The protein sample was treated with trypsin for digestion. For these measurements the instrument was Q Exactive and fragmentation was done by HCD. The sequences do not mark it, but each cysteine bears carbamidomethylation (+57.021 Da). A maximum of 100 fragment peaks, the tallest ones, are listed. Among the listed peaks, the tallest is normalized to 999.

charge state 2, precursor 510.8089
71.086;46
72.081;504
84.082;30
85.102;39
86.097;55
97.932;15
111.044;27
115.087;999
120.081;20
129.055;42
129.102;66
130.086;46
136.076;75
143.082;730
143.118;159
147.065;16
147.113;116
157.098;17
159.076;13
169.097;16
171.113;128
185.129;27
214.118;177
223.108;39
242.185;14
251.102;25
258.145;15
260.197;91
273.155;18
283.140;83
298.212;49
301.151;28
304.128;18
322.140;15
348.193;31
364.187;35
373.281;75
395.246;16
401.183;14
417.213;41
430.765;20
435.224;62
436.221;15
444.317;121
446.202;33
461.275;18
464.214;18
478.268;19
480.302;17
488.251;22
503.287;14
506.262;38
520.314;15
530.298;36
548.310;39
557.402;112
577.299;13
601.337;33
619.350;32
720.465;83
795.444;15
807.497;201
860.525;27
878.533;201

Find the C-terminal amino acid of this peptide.
Lysine (K)

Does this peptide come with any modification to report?
Yes: carbamylation on the N-terminus.

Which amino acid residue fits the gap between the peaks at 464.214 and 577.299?
Difference 113.085, in line with leucine or isoleucine (L/I) (residue mass 113.084).

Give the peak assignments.
m/z 147.113: y(1)
m/z 260.197: y(2)
m/z 373.281: y(3)
m/z 444.317: y(4)
m/z 557.402: y(5)
m/z 720.465: y(6)
m/z 807.497: y(7)
m/z 878.533: y(8)
m/z 143.082: b(1)
m/z 214.118: b(2)
m/z 301.151: b(3)
m/z 464.214: b(4)
m/z 577.299: b(5)
m/z 129.102: y(1)-H2O
m/z 130.086: y(1)-NH3
m/z 242.185: y(2)-H2O
m/z 395.246: y(7)-H2O^2
m/z 860.525: y(8)-H2O
m/z 430.765: y(8)-H2O^2
m/z 283.140: b(3)-H2O
m/z 446.202: b(4)-H2O
m/z 115.087: a(1)
m/z 273.155: a(3)
m/z 436.221: a(4)
m/z 159.076: internal AS
m/z 185.129: internal LA
m/z 223.108: internal SY-CO
m/z 251.102: internal SY
m/z 298.212: internal LAL
m/z 304.128: internal ASY-H2O
m/z 322.140: internal ASY
m/z 348.193: internal YLA
m/z 364.187: internal SYL
m/z 435.224: internal ASYL
m/z 461.275: internal YLAL
m/z 72.081: imm. V
m/z 84.082: imm. K-NH3
m/z 86.097: imm. L/I
m/z 136.076: imm. Y

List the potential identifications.
#1 [Carbamyl]-VASYLALLK, 85%

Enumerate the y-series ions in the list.
y1, y2, y3, y4, y5, y6, y7 and y8.

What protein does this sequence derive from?
Vitellogenin domain-containing protein (NEMVEDRAFT_v1g84136, A7RK90), residues 49 to 57.

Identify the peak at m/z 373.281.
The signal at m/z 373.281 corresponds to y(3), namely the last 3 residues (LLK), charge 1+.

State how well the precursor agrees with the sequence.
The error is +1.7 ppm relative to the theoretical m/z of 510.8080.